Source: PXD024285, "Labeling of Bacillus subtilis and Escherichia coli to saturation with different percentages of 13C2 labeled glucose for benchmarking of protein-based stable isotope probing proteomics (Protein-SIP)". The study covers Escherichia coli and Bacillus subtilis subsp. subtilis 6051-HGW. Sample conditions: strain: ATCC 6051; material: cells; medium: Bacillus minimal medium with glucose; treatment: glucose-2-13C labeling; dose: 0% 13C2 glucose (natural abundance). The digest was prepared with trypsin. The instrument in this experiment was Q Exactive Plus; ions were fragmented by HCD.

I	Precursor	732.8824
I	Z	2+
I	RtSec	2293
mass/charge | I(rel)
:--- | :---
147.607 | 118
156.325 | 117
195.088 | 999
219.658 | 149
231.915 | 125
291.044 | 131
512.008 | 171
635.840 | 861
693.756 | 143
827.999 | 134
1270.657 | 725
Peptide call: GHPGAQIRDDALSK
Assignment confidence: possible
Annotated peaks:
195.088 b2
635.840 y12 2+
1270.657 y12